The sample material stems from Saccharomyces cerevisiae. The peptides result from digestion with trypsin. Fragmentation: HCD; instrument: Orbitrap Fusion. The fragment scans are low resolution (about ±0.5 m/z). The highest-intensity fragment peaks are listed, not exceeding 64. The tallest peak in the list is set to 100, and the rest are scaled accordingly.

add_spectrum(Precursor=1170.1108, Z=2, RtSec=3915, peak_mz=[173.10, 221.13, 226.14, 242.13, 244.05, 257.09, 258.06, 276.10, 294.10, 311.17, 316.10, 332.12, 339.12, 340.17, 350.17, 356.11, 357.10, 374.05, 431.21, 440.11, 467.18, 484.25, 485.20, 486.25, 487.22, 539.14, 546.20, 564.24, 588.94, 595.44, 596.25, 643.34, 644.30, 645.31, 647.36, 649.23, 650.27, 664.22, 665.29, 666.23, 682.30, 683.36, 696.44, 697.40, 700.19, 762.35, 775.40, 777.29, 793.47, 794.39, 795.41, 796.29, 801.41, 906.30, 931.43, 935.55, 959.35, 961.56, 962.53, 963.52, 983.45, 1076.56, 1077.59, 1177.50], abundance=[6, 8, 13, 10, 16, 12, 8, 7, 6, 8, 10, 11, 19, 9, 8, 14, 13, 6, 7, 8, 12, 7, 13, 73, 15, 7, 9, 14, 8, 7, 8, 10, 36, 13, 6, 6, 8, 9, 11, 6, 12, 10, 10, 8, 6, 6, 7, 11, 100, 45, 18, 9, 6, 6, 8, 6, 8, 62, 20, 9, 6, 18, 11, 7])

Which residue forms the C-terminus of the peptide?
Lysine [K].

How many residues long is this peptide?
Residues: 21.

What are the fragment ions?
793.47	y7
486.25	y4
961.56	y9
794.39	y7 M+1
962.53	y9 M+1
339.12	b3-H2O
1076.56	y10
244.05	b2
487.22	y4 M+1
485.20	b4
357.10	b3
226.14	b2-H2O
682.30	b6-H2O
467.18	b4-H2O
1077.59	y10 M+1
696.44	y6
959.35	b8-NH3
596.25	b5-NH3
276.10	y2
775.40	y7-H2O
700.19	b6

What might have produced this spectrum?
ENLQQSLYSSIDPAPPLPLEK
Assignment confidence: 99%

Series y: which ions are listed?
y2, y4, y6, y7, y9 and y10.

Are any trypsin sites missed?
No, none.

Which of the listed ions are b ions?
b2, b3, b4 and b6.

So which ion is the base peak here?
You are looking at y7 at m/z 793.47, which corresponds to the last 7 residues (PPLPLEK), charge 1+.